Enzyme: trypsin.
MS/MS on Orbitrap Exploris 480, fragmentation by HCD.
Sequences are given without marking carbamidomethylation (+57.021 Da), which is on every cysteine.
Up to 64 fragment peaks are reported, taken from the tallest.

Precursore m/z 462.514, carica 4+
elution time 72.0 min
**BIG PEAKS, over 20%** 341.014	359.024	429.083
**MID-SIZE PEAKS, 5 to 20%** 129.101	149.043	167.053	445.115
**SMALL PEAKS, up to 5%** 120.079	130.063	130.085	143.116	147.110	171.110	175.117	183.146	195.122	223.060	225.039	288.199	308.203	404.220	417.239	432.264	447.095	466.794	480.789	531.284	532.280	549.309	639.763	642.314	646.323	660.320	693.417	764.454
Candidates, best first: {"VAKPKPEIPINENEIR": "very likely, 90%"}
Molecular formula: C82H139N23O25; Matched intensity: 9%; Backbone bonds with an ion: 8 of 15; Precursor neutral mass: 1846.027 Da; Order not shown by the fragments: V1-A2, K3-I8, I10-N11
Fragment assignments:
y1	175.117
y2	288.199
b9²⁺	480.789
b8²⁺	432.264
a2	143.116
b2	171.110
y3	417.239
y4	531.284
y5	660.320
y5-H2O	642.314